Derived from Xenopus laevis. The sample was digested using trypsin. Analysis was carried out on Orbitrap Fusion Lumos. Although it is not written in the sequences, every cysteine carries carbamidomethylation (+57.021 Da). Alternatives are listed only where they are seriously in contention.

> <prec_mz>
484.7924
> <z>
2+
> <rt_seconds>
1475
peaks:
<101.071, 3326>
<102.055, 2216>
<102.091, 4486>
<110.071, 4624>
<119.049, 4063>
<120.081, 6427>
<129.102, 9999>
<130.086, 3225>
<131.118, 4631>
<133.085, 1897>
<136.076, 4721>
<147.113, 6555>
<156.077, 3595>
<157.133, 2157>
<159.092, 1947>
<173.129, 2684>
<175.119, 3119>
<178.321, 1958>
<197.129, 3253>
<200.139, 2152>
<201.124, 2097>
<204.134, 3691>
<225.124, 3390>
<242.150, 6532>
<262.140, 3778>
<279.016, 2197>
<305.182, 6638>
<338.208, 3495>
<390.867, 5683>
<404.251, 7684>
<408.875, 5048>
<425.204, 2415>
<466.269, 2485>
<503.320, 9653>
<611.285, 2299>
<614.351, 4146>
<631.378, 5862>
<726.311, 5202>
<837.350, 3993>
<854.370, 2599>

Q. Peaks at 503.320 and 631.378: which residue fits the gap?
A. The spacing comes out at 128.058. That corresponds to glutamine (Q), residue mass 128.059.

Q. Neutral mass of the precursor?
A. (m/z − 1.00728) × 2 = 967.570 Da.

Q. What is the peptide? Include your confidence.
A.
1. [Gln->pyro-Glu]-QLLQVVTGK | almost certain

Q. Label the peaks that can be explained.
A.
y1 147.113
y2 204.134
y3 305.182
y4 404.251
y5 503.320
y6 631.378
b2 225.124
b3 338.208
b4 466.269
y1-18 129.102
y1-17 130.086
y6-17 614.351
a2 197.129
Q immonium 101.071

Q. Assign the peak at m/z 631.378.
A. The peak at m/z 631.378 belongs to y6, i.e. the last 6 residues (QVVTGK), charge 1+.

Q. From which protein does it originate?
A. SUMO specific peptidase 1 S homeolog (senp1.S, Q804S7), residues 184 to 192 (shared; other genes: 5).

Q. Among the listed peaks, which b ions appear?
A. b2, b3 and b4.

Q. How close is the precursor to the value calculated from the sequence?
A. Against the calculated m/z of 484.7924, the error is 0.0 ppm.